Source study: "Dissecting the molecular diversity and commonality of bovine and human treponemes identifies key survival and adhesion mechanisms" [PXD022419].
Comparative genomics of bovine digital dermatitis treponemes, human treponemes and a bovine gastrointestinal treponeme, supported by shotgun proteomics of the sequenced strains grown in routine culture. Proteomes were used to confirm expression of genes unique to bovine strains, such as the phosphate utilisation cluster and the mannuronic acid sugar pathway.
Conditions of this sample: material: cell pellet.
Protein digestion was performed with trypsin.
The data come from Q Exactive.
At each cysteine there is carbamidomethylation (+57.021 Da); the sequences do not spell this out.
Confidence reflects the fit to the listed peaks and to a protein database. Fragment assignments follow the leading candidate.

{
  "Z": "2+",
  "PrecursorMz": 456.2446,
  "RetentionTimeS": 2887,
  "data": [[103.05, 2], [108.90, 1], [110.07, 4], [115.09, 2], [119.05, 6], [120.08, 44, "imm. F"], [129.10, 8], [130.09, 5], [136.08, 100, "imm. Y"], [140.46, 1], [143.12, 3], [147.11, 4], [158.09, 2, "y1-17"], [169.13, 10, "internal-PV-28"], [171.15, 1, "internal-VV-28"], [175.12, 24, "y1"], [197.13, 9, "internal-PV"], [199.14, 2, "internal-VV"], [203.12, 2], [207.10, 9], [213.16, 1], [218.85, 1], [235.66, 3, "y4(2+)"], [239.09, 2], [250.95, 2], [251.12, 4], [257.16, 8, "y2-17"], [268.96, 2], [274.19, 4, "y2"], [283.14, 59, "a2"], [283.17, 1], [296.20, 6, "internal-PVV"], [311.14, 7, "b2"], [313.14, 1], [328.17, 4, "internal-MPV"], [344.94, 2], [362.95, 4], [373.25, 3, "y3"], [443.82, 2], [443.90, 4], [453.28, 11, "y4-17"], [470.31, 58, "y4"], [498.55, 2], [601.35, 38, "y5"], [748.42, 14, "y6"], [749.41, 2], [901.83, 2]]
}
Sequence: YFMPVVR (confidence 99%)
Formula: C44H66N10O9S; Calculated mass: 910.4735 Da; Precursor error: +1.3 ppm; Matched intensity: 84%; Order not shown by the fragments: none